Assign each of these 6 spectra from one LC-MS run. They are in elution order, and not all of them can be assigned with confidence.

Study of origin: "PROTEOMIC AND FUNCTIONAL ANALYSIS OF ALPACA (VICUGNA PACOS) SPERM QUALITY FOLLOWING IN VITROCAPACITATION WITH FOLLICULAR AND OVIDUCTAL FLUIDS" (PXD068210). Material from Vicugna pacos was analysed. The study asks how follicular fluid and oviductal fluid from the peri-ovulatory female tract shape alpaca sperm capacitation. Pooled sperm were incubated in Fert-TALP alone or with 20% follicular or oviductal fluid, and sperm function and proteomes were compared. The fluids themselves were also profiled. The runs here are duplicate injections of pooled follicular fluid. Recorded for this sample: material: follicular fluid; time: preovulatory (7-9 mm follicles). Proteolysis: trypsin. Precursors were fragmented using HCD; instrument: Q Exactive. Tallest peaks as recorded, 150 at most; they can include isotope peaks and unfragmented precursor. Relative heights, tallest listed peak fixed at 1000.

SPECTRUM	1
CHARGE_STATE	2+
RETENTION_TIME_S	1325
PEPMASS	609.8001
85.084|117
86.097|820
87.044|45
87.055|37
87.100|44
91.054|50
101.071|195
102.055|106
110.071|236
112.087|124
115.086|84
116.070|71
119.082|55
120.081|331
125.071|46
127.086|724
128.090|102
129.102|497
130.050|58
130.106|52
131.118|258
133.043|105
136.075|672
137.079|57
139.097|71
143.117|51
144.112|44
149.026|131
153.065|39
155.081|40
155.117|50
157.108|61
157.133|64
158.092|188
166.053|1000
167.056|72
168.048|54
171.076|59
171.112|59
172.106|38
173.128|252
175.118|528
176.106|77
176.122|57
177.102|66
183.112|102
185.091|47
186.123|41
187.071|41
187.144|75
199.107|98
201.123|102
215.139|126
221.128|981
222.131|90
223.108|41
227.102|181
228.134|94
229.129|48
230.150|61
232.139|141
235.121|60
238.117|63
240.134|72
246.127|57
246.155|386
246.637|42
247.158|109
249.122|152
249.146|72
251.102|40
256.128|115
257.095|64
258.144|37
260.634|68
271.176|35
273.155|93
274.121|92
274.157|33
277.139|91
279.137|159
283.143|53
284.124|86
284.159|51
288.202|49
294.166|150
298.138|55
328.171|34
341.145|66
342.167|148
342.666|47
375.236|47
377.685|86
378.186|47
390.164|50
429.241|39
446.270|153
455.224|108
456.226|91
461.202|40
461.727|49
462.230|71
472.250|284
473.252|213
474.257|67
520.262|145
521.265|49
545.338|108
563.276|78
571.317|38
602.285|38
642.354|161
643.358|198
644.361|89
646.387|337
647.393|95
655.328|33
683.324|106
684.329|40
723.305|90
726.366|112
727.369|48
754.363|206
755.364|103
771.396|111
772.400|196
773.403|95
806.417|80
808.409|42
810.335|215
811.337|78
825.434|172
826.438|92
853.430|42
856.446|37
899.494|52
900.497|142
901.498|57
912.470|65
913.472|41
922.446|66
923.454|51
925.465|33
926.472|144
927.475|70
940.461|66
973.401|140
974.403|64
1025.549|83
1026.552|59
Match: RHPEYAVSLM(+15.99)
Confidence: 0.99
Elemental formula: C53H83N15O16S
Theoretical neutral mass: 1217.5863 Da
Explained intensity: 31%
Backbone bonds with an ion: 7 of 9
Order not fixed by the main ion series: R1-H2, P3-E4
Peak annotations: y1 = 166.053; immonium L/I = 86.097; immonium Y = 136.075; immonium H = 110.071; b6 = 754.363; a7 = 825.434; y2 = 279.137; b2 = 294.166; b5++ = 342.167; b4 = 520.262; y2-CH4SO = 215.139; immonium R-NH3 = 112.087; a6 = 726.366; b5 = 683.324; immonium E = 102.055; b6 isotope = 755.364; a7 isotope = 826.438; b2-NH3 = 277.139; b6++ = 377.685; internal AVS-H2O = 240.134; y1 isotope = 167.056; b8-H2O = 922.446; b8 = 940.461; a8 = 912.470; immonium Y isotope = 137.079; b8-H2O isotope = 923.454; internal PEY = 390.164; b8-H2O++ = 461.727; b4 isotope = 521.265; a6 isotope = 727.369; b6++ isotope = 378.186; b5++ isotope = 342.666; immonium L/I isotope = 87.100; b7 = 853.430; a8 isotope = 913.472; internal PEYA = 461.202; b5 isotope = 684.329; internal AVS = 258.144; a5 = 655.328

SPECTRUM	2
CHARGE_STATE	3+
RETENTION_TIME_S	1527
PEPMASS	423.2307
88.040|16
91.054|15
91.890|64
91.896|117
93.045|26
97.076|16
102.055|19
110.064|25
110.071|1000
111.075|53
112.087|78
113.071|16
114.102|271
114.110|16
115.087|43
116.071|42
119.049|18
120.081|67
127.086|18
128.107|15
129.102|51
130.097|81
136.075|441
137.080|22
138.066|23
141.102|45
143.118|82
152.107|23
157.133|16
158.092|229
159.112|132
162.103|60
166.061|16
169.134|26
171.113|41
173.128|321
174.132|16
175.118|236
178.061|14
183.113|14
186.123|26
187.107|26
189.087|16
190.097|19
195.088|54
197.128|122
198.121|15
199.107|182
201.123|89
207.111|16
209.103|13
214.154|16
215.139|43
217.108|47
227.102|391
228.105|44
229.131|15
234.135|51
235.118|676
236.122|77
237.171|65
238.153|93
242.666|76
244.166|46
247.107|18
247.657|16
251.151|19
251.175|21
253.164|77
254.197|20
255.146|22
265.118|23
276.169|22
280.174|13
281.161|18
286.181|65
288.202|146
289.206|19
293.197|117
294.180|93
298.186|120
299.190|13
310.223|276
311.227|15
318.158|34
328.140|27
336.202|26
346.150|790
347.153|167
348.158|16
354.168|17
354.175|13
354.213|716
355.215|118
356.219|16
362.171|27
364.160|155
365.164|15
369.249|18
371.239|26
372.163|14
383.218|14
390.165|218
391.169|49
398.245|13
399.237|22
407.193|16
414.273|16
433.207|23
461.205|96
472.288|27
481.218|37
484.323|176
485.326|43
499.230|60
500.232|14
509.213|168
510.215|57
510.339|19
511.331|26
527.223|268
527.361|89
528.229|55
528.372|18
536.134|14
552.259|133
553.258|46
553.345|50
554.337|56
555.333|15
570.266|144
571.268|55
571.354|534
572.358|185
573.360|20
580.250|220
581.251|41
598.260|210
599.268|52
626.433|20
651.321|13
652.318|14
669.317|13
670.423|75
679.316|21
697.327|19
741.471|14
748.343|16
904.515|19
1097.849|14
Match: NREEAPSLRPV
Confidence: 0.90
Elemental formula: C53H90N18O18
Theoretical neutral mass: 1266.6680 Da
Explained intensity: 18%
Backbone bonds with an ion: 5 of 10
Order not fixed by the main ion series: N1-E4, A5-P6, P10-V11
Peak annotations: y3-NH3 = 354.213; y5 = 571.354; y5 isotope = 572.358; y4 = 484.323; y2-H2O = 197.128; y3-NH3 isotope = 355.215; immonium R-NH3 = 112.087; y4++ = 242.666; y5++ = 286.181; y5-H2O = 553.345; y2 = 215.139; y4 isotope = 485.326; y3++ = 186.123; y3 = 371.239; b4++ = 265.118; b6-H2O = 679.316; y5 2nd isotope = 573.360; immonium E = 102.055; b6 = 697.327; y3-NH3 2nd isotope = 356.219

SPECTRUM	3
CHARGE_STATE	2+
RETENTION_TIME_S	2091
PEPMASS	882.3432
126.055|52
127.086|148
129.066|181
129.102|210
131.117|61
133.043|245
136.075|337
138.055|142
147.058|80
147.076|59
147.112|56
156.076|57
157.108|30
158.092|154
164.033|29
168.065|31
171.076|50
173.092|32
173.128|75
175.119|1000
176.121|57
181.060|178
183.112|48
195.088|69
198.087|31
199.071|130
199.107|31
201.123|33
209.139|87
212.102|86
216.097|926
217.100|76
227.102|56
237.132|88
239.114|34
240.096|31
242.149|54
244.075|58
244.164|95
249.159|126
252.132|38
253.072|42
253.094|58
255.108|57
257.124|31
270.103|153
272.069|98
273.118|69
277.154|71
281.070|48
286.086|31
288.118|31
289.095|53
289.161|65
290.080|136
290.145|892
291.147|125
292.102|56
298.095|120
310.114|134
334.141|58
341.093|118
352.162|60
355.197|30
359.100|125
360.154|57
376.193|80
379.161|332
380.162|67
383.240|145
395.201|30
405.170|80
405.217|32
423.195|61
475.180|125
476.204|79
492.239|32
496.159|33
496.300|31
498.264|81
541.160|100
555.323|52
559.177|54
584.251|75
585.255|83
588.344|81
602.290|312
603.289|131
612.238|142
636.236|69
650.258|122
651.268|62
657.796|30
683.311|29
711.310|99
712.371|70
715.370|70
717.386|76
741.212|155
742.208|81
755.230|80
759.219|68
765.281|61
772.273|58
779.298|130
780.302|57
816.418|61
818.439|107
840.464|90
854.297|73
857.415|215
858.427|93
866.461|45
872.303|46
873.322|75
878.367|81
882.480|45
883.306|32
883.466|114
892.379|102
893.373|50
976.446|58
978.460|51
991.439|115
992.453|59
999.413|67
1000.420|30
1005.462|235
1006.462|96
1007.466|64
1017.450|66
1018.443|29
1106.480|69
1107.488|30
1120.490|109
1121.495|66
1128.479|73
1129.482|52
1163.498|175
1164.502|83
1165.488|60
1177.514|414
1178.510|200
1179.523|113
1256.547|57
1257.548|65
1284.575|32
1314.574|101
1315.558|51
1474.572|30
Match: EC(+57.02)C(+57.02)HGDLLEC(+71.04)ADDR
Confidence: 0.90
Elemental formula: C67H106N22O28S3
Theoretical neutral mass: 1762.6709 Da
Explained intensity: 34%
Backbone bonds with an ion: 12 of 13
Order not fixed by the main ion series: E1-C2
Peak annotations: y1 = 175.119; y2 = 290.145; y10 = 1177.514; immonium C(cam) = 133.043; y8 = 1005.462; y10 isotope = 1178.510; b6-H2O = 741.212; y1-NH3 = 158.092; b2 = 290.080; internal HGD = 310.114; y6 = 779.298; y2 isotope = 291.147; y5 = 650.258; y10 2nd isotope = 1179.523; y9 = 1120.490; y7 = 892.379; y11 = 1314.574; b2-H2O = 272.069; y8 isotope = 1006.462; y3 = 405.170; y4 = 476.204; b7-H2O = 854.297; y2-NH3 = 273.118; b6 = 759.219; y9 isotope = 1121.495; y8 2nd isotope = 1007.466; internal HGDL = 423.195; y6 isotope = 780.302; y1 isotope = 176.121; b7 = 872.303; y11++ = 657.796; y1-H2O = 157.108

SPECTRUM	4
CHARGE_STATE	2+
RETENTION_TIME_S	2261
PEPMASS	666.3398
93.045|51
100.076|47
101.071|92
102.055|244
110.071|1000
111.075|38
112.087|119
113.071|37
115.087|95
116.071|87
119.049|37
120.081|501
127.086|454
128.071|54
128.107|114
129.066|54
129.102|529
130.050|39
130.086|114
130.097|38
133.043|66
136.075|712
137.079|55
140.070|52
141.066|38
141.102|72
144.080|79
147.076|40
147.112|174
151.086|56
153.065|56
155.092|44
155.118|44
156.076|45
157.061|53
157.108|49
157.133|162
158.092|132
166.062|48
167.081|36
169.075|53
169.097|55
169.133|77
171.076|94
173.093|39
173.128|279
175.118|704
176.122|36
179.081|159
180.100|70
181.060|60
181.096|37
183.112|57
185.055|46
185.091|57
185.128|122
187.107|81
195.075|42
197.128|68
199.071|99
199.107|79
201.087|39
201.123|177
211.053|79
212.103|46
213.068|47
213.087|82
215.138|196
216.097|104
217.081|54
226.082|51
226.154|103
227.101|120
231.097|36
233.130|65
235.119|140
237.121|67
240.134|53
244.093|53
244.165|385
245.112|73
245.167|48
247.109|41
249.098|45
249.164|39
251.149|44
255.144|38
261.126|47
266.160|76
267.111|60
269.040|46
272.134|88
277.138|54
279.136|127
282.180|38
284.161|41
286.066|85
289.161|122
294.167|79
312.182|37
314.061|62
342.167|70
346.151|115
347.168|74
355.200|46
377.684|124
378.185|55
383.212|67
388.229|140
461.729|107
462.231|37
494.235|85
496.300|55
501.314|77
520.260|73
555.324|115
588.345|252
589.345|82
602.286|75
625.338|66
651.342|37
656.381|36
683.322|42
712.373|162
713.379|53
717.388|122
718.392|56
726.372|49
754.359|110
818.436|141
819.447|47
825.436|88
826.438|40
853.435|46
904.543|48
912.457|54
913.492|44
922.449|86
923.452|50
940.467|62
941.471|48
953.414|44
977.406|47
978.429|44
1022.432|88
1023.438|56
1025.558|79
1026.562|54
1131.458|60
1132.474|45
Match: no peptide assigned

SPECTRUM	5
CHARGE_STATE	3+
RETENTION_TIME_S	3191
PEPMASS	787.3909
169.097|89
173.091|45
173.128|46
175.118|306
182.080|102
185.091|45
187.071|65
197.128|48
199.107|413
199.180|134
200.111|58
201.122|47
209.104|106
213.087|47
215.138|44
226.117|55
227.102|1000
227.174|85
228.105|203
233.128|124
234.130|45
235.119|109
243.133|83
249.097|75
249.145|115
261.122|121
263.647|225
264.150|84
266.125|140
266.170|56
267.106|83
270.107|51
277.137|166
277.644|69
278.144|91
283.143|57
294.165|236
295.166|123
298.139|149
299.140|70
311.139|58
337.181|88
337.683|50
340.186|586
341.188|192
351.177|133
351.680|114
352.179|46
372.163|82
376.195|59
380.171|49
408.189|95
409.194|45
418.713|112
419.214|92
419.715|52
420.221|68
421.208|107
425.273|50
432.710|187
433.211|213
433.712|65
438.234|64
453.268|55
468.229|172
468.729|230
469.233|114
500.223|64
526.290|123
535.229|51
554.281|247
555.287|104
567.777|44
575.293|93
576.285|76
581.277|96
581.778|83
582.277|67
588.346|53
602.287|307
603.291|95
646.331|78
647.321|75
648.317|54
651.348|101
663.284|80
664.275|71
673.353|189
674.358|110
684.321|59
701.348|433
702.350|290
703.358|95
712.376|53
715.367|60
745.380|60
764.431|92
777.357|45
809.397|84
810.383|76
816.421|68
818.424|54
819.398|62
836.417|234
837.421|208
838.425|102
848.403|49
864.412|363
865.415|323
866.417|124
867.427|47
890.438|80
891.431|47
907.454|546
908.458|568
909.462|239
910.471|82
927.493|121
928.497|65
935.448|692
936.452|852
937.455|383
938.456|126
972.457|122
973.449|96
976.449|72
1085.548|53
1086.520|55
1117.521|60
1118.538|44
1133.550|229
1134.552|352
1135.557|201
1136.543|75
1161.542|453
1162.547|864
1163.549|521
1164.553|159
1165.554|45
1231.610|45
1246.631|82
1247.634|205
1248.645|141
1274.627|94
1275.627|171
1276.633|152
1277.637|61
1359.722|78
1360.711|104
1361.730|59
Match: RHPYFYAPELLYYAHQYK with an M+1 precursor
Confidence: 0.90
Elemental formula: C116H155N27O27
Theoretical neutral mass: 2358.1586 Da
Explained intensity: 65%
Backbone bonds with an ion: 12 of 17
Order not fixed by the main ion series: R1-H2, P3-Y4, P8-E9, Q16-K18
Peak annotations: b9 isotope = 1162.547; b7 isotope = 936.452; b7 = 935.448; internal PEL = 340.186; a7 isotope = 908.458; a7 = 907.454; b9 2nd isotope = 1163.549; b9 = 1161.542; b5 = 701.348; b7 2nd isotope = 937.455; b6 = 864.412; a9 isotope = 1134.552; b6 isotope = 865.415; b5 isotope = 702.350; b4 = 554.281; a7 2nd isotope = 909.462; b2 = 294.165; a6 = 836.417; b7++ isotope = 468.729; a9 = 1133.550; b6++ isotope = 433.211; a6 isotope = 837.421; a10 isotope = 1247.634; a9 2nd isotope = 1135.557; internal PEL isotope = 341.188; a5 = 673.353; b6++ = 432.710; b7++ = 468.229; b10 isotope = 1275.627; b2-NH3 = 277.137; b9 3rd isotope = 1164.553; b10 2nd isotope = 1276.633; internal APE = 298.139; a10 2nd isotope = 1248.645; b5++ = 351.177; b7 3rd isotope = 938.456; b6 2nd isotope = 866.417; a4 = 526.290; y7 = 972.457; b5++ isotope = 351.680; b7++ 2nd isotope = 469.233; a5 isotope = 674.358; y3-NH3 = 421.208; b4 isotope = 555.287; a6 2nd isotope = 838.425; b9++ = 581.277; internal PYF = 408.189; b5 2nd isotope = 703.358; b10 = 1274.627; y4 = 575.293; b4++ isotope = 278.144; y6 = 809.397; b9++ isotope = 581.778; internal YAH = 372.163; a10 = 1246.631; a7 3rd isotope = 910.471; y5 = 646.331; internal APE isotope = 299.140; b4++ = 277.644; y3-H2O = 420.221; b9++ 2nd isotope = 582.277; b6++ 2nd isotope = 433.712; internal YAHQ = 500.223; y3 = 438.234; b10 3rd isotope = 1277.637; b5-NH3 = 684.321; a2 = 266.170; internal PELL = 453.268; y8 = 1085.548; internal YYAH = 535.229; b6 3rd isotope = 867.427; b5++ 2nd isotope = 352.179; internal PYF isotope = 409.194

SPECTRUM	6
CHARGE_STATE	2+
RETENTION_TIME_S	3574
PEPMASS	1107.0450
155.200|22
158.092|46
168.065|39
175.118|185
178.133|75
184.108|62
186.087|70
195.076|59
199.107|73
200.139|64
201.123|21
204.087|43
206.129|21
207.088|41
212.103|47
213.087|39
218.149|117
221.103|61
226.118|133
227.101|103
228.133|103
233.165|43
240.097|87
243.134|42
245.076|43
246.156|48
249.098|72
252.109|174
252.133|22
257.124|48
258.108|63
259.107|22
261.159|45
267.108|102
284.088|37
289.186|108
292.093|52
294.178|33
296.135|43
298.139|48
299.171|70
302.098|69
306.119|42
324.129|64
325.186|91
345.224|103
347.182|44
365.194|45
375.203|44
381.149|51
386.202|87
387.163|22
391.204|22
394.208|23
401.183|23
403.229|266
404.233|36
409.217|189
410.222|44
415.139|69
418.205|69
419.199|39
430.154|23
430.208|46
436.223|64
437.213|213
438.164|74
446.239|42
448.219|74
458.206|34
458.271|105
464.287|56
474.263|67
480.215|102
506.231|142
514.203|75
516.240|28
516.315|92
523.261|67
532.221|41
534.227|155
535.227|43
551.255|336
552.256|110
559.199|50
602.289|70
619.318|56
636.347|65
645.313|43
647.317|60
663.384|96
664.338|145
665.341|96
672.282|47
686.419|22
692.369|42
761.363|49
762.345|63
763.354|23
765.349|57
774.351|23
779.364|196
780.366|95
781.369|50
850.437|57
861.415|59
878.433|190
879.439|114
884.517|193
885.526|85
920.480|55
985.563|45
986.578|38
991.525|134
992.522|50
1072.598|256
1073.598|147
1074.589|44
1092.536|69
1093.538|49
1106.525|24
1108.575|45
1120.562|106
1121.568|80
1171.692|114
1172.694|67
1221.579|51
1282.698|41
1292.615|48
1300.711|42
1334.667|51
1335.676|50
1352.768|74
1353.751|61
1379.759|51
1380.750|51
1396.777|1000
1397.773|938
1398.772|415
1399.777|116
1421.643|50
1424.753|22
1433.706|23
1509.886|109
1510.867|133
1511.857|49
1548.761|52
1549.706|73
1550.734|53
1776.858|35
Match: LGEHNIDVLEGN(+0.98)EQFINAAK with an M+1 precursor
Confidence: 0.90
Elemental formula: C96H150N26O34
Theoretical neutral mass: 2211.0808 Da
Explained intensity: 38%
Backbone bonds with an ion: 14 of 19
Order not fixed by the main ion series: L1-H4, G11-N12, A19-K20
Peak annotations: b5 = 551.255; y4 = 403.229; b4 = 437.213; b7 = 779.364; b8 = 878.433; a4 = 409.217; b5-NH3 = 534.227; b6 = 664.338; b9 = 991.525; y2 = 218.149; b8 isotope = 879.439; b5 isotope = 552.256; y3 = 289.186; b10 = 1120.562; internal HNID = 480.215; y6 = 663.384; b6 isotope = 665.341; b7 isotope = 780.366; y5 = 516.315; y4-NH3 = 386.202; b10 isotope = 1121.568; b14 = 1549.706; y11-H2O++ = 602.289; internal INA = 299.171; internal EGN(+0.98) = 302.098; y10 = 1092.536; a5 = 523.261; a6 = 636.347; y2-H2O = 200.139; internal GEH = 324.129; b7-NH3 = 762.345; b6-NH3 = 647.317; b8-NH3 = 861.415; a8 = 850.437; y8 = 920.480; y14 = 1548.761; y12 = 1334.667; y11 = 1221.579; internal EHN = 381.149; b7 2nd isotope = 781.369; y12 isotope = 1335.676; b9 isotope = 992.522; b13 = 1421.643; y10 isotope = 1093.538; b7-H2O = 761.363; internal NAA = 257.124; b12 = 1292.615; internal HNI = 365.194; a4 isotope = 410.222; internal FIN = 375.203; b5-NH3 isotope = 535.227; internal GEH-H2O = 306.119; internal FINA = 446.239; b4-H2O = 419.199; internal EGN(+0.98)-H2O = 284.088; y4 isotope = 404.233; b7-NH3 isotope = 763.354; y13 = 1433.706; internal GN(+0.98)EQ = 430.154; y2-NH3 = 201.123